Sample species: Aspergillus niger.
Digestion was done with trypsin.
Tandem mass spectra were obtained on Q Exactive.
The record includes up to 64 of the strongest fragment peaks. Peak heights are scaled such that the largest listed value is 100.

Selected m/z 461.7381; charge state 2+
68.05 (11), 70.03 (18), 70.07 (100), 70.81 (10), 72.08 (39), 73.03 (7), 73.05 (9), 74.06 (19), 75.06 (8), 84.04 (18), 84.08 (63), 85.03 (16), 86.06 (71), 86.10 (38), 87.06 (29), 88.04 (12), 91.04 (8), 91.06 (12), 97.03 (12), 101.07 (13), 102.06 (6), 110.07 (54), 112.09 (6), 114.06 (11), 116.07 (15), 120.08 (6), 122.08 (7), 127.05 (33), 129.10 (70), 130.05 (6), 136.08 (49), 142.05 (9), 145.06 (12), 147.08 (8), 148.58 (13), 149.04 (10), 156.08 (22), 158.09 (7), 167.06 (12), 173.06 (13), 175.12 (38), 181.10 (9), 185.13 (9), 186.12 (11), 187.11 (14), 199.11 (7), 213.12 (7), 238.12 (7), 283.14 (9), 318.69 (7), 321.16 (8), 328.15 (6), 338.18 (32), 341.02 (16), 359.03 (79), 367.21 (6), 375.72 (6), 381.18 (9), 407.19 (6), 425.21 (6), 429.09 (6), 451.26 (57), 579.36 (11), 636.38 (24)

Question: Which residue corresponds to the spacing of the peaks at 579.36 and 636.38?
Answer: The gap is 57.02, which matches glycine (G), residue mass 57.02.

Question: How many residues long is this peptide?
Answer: 8 residues.

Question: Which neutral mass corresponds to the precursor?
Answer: A neutral mass of 921.462 Da follows from (m/z − 1.00728) × 2.

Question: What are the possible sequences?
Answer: GDNGKIYR
Est. probability: 0.99
Other candidates: nothing close

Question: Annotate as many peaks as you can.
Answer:
84.08: imm K-NH3
451.26: y3
136.08: imm Y
86.10: imm L/I
175.12: y1
338.18: y2
87.06: imm N
636.38: y5
173.06: b2
88.04: imm D
145.06: a2
579.36: y4
321.16: y2-NH3
318.69: y5++
158.09: y1-NH3
375.72: y6++
367.21: y6-NH3++
112.09: imm R-NH3